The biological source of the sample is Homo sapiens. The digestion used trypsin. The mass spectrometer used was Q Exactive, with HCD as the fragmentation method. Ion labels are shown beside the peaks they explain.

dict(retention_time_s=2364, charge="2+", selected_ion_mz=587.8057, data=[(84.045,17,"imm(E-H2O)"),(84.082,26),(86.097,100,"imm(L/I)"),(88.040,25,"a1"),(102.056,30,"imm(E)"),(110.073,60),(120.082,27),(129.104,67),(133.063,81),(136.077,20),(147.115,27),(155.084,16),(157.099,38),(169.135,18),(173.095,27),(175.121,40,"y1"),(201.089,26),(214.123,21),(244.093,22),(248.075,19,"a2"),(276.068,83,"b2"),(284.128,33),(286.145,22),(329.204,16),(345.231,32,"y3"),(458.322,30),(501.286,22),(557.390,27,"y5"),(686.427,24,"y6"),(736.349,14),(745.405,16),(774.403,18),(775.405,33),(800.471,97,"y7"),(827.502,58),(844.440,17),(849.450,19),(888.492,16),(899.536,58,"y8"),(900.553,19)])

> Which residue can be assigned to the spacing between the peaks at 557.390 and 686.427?
Gap 129.037: glutamate (E), residue mass 129.043.

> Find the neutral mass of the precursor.
(m/z − 1.00728) × 2 = 1173.597 Da.

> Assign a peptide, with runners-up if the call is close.
DC[+57.0215]VNEVIGIR - 0.99

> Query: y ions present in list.
y1, y3, y5, y6, y7 and y8.

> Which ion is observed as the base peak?
The ion imm(L/I) accounts for m/z 86.097: the immonium ion of leucine or isoleucine.

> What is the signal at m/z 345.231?
m/z 345.231 = y3; the last 3 residues (GIR), charge 1+.